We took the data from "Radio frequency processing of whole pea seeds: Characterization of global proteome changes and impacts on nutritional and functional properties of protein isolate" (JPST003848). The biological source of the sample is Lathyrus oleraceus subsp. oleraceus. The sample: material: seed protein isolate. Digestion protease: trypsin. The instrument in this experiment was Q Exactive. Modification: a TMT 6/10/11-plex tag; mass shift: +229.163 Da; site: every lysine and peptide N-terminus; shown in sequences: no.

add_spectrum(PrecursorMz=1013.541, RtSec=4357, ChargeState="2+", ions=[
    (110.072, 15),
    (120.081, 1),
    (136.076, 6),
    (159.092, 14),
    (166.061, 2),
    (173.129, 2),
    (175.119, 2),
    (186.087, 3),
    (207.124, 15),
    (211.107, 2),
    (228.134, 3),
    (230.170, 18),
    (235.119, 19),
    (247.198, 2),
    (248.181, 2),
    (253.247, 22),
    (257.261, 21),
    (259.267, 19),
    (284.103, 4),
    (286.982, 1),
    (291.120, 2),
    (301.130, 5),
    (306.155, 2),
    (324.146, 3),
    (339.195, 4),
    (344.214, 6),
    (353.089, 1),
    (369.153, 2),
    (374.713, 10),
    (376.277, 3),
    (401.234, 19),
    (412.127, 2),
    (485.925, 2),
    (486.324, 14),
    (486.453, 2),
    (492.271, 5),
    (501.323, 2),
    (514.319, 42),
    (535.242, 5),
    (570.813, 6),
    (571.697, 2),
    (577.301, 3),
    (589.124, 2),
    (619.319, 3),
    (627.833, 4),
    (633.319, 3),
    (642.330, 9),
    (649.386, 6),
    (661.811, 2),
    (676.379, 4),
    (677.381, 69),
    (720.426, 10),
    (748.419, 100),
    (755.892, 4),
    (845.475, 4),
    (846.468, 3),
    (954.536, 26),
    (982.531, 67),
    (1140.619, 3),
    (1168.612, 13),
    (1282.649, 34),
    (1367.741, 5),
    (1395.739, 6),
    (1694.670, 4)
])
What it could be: {"NGIYAPHWNINANSLL": 0.99}
Elemental formula: C90[13C]4H141N24[15N]O25; Matched intensity: 77%; Bonds covered: 10 of 15; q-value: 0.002
Assigned peaks: 344.214 b1, 401.234 b2, 514.319 b3, 677.381 b4, 748.419 b5, 845.475 b6, 982.531 b7, 1168.612 b8, 1282.649 b9, 1395.739 b10, 633.319 b9-NH3++, 486.324 a3, 649.386 a4, 720.426 a5, 954.536 a7, 1140.619 a8, 1367.741 a10, 186.087 internal NA, 207.124 internal PH-CO, 228.134 internal NI, 235.119 internal PH, 301.130 internal WN, 306.155 internal APH, 324.146 internal HW, 535.242 internal PHWN, 110.072 imm. H, 136.076 imm. Y, 159.092 imm. W, 230.170 whole tag